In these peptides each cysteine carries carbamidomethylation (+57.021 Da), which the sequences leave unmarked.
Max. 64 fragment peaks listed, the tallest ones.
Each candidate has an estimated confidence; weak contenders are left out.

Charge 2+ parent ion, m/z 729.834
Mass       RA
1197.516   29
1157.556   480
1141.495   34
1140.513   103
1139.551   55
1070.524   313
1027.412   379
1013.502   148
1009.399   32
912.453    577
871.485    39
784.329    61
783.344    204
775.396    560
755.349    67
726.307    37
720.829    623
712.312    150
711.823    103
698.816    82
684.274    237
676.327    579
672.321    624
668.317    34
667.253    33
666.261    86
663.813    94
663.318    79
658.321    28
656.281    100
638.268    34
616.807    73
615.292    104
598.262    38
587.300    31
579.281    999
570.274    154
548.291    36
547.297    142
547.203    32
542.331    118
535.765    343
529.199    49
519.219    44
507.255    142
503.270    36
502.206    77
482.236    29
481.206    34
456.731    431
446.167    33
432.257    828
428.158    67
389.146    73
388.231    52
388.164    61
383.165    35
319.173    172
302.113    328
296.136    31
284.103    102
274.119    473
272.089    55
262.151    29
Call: DWSGTHVEDLGSR (prob. 99%)
Mods: none | Formula: C61H91N19O23 | Cleavages seen: 10 of 12 | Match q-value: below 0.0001 | Protein: FHA domain protein (MXAN_2464, Q1D9I9) | Species: Myxococcus xanthus | Precursor neutral mass: 1457.653 Da | Order taken from the database: E8-D9, S12-R13
Matched peaks:
262.151,y2
274.119,a2
284.103,b2-H2O
296.136,internal-GTH
302.113,b2
319.173,y3
383.165,b7-H2O^2
389.146,b3
428.158,b4-H2O
432.257,y4
446.167,b4
456.731,y8^2
481.206,internal-HVED
507.255,y9^2
529.199,b5-H2O
535.765,y10^2
570.274,y11-H2O^2
579.281,y11^2
656.281,a6
658.321,y6-H2O
663.318,y12-H2O^2
663.813,y12-NH3^2
666.261,b6-H2O
672.321,y12^2
676.327,y6
684.274,b6
720.829,p-H2O^2
755.349,a7
775.396,y7
783.344,b7
912.453,y8
1009.399,b9-H2O
1013.502,y9
1027.412,b9
1070.524,y10
1139.551,y11-H2O
1157.556,y11
1197.516,b11

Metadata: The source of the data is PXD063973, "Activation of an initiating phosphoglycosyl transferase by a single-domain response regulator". The sample under study is from Myxococcus xanthus DK 1622. Peptides were generated by digestion with trypsin. Measured on Orbitrap Exploris 480 (HCD).